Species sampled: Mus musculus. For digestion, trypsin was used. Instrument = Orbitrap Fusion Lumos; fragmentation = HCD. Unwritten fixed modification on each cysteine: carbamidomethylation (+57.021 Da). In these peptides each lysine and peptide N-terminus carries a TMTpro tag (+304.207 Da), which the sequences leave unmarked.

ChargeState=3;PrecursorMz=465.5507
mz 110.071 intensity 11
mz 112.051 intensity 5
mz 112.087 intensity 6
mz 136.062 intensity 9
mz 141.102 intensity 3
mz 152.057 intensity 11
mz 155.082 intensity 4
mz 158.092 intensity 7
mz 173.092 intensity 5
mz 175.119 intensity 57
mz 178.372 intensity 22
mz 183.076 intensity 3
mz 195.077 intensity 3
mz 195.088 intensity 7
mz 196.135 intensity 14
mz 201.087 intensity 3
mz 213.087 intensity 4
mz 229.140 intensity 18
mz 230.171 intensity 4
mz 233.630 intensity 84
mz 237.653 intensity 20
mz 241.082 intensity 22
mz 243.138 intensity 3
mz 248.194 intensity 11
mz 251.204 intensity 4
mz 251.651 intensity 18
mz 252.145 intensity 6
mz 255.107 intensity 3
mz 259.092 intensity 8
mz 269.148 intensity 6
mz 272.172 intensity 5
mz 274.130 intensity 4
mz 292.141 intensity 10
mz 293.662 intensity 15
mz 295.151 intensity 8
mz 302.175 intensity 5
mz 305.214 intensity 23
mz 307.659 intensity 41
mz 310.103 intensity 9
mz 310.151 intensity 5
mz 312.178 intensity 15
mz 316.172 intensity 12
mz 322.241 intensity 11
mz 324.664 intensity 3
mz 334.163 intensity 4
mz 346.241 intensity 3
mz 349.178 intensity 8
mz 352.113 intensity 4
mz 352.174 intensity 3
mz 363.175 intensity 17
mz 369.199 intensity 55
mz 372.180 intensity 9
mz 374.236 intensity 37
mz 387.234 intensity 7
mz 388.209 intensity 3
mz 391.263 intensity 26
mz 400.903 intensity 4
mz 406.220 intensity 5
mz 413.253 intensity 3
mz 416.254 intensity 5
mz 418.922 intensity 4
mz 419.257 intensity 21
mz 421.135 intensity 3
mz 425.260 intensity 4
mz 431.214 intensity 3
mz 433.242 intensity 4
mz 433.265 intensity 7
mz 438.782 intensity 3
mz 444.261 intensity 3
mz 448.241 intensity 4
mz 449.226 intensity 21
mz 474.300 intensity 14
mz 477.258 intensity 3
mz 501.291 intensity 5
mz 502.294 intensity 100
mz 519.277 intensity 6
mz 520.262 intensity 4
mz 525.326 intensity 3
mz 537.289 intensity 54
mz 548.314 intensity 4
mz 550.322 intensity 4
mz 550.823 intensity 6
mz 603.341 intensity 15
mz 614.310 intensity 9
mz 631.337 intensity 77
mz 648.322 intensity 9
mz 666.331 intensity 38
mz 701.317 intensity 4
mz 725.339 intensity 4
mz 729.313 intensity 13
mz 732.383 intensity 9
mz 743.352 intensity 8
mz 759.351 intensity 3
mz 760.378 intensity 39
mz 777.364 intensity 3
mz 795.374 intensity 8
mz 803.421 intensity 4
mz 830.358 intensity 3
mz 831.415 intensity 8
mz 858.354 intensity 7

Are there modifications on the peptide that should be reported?
Yep: phosphorylation on S1.

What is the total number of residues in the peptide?
Residues: 9.

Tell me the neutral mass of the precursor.
Multiplying (m/z − 1.00728) by 3 gives a neutral mass of 1393.630 Da.

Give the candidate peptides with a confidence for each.
S(ph)QEEAPGHR - high

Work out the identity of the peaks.
502.294 [b2-H3PO4+], 233.630 [y4++], 631.337 [b3-H3PO4+], 175.119 [y1+], 369.199 [y3+], 537.289 [y5+], 760.378 [b4-H3PO4+], 666.331 [y6+], 305.214 [whole tag], 241.082 [EE-H2O internal], 449.226 [y4-NH3+], 363.175 [APGH internal], 312.178 [y2+], 729.313 [b3+], 110.071 [immonium H], 292.141 [PGH internal], 648.322 [y6-H2O+], 831.415 [b5-H3PO4+], 295.151 [y2-NH3+], 795.374 [y7+], 259.092 [EE internal], 195.088 [GH internal], 158.092 [y1-NH3+], 858.354 [b4+], 112.087 [immonium R-NH3], 269.148 [y5++], 173.092 [EA-CO internal], 448.241 [y4-H2O+], 520.262 [y5-NH3+], 701.317 [a3+], 155.082 [PG internal], 352.174 [y3-NH3+], 201.087 [EA internal], 777.364 [y7-H2O+], 324.664 [y6-H2O++], 830.358 [a4+], 183.076 [EA-H2O internal]

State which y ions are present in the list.
y1, y2, y3, y4, y5, y6 and y7.